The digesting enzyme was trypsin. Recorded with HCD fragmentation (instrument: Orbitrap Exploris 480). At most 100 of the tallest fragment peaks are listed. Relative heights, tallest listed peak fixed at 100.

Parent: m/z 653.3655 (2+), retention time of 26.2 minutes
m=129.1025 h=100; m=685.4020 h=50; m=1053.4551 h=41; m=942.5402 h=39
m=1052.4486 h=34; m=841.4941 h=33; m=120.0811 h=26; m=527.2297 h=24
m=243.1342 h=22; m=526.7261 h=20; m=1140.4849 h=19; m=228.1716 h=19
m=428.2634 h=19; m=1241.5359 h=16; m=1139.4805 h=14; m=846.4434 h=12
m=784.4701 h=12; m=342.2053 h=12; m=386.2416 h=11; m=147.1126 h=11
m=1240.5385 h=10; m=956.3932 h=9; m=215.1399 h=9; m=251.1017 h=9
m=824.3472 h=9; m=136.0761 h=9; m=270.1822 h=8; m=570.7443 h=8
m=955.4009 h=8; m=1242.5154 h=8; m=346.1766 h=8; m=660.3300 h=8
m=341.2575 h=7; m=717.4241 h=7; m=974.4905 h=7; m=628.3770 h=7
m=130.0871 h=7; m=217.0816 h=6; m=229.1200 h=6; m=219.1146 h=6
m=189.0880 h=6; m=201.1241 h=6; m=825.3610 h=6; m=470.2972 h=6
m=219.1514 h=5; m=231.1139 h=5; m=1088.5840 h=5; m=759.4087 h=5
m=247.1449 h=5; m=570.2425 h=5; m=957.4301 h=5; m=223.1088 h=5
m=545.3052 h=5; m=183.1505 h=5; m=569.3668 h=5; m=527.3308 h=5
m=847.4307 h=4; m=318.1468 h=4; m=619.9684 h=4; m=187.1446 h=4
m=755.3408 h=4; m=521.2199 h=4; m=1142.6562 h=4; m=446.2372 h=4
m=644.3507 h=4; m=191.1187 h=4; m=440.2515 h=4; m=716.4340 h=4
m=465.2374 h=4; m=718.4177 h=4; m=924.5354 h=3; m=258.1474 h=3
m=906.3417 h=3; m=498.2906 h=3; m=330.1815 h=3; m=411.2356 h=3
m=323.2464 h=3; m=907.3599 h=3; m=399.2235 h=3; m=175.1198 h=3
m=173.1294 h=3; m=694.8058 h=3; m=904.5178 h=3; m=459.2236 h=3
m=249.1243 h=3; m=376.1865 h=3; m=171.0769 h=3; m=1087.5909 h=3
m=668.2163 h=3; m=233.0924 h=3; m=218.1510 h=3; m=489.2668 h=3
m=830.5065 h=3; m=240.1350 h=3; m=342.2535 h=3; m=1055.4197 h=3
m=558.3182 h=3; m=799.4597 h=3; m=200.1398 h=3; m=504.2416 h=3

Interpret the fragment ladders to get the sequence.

The precursor has m/z 653.3655 and charge 2+, which gives a neutral mass of 1304.716 Da.

y ladder, starting at 19.018 for water plus a proton, read from the C-terminus:
y1 175.1198: +156.1020 = R
y 428.2634: +253.1436 = possibly P + R
y 527.3308: +99.0674 = V
y 628.3770: +101.0462 = T
y 685.4020: +57.0250 = G
y 784.4701: +99.0681 = V
y 841.4941: +57.0240 = G
y 942.5402: +101.0461 = T
y 1142.6562: +200.1160 = possibly L/I + S, or T + V
Last y -> MH+ (whole peptide): 163.07 = Y

b fragments, read from the N-terminus, starting with one proton (1.007):
b2 251.1017: +250.0944 = possibly C + F, or S + Y
b4 465.2374: +214.1357 = possibly L/I + T

Between the cleavages of b 251.1017 and y 1142.6562, by the precursor mass: 87.03 = S
Between the cleavages of b 251.1017 and y 942.5402, by the precursor mass: 113.09 = L/I

From these steps alone: YSLTGVGTV<253.1436>R. Leu and Ile weigh the same, so both are written L.

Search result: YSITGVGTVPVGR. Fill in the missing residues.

The gap of 253.1436 is PVG, calculated 253.143.
Peptide mass: 1304.709 Da (calculated).

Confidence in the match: high, 99%
Labelled peaks: 175.12 [y1 +R], 428.26 [y4 +PVG], 527.33 [y5 +V], 628.38 [y6 +T], 685.40 [y7 +G], 784.47 [y8 +V], 841.49 [y9 +G], 942.54 [y10 +T], 1142.66 [y12 +SI], 251.10 [b2 +YS], 465.24 [b4 +IT], 411.24 [y4-17], 924.54 [y10-18], 233.09 [b2-18], 346.18 [b3-18], 504.24 [b5-18], 223.11 [a2], 240.14 [int. TGV-18], 258.15 [int. TGV], 136.08 [immonium Y]